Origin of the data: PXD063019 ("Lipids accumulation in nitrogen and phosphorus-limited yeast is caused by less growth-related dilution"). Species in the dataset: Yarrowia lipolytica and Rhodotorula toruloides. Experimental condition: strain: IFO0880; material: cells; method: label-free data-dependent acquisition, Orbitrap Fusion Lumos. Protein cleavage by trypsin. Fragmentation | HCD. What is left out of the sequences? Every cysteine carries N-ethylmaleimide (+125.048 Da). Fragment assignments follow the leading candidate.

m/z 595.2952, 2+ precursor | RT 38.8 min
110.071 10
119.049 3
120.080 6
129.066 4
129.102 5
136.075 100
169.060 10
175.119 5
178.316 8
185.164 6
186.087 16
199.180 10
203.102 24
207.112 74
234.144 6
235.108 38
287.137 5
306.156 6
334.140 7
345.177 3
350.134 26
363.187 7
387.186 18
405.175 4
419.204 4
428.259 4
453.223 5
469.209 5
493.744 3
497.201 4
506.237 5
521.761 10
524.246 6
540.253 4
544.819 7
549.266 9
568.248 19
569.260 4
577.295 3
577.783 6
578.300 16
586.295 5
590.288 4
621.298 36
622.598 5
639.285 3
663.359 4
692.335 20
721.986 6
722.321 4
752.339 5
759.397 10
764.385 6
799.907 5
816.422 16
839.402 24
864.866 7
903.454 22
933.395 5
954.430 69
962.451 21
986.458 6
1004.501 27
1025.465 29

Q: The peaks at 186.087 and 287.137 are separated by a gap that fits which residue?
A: gap=101.050; residue=threonine (T); residue mass=101.048

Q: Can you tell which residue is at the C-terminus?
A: That is lysine (K).

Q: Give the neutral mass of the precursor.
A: In daltons, 1188.576, from (m/z − 1.00728) × 2.

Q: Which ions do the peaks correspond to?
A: 234.144 y2 +SK; 363.187 y3 +E; 549.266 y4 +W; 759.397 y6 +PL; 816.422 y7 +G; 903.454 y8 +S; 1004.501 y9 +T; 186.087 b2 +GQ; 287.137 b3 +T; 129.102 y1-H2O; 345.177 y3-H2O; 493.744 y9-H2O 2+; 169.060 b2-NH3; 1025.465 b10-H2O; 586.295 prec-H2O 2+

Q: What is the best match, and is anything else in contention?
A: GQTSGPLWESK (confidence 99%)

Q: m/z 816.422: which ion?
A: The ion y7 gives the peak at m/z 816.422; it corresponds to the last 7 residues (GPLWESK), charge 1+.

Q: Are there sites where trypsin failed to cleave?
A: Zero missed sites.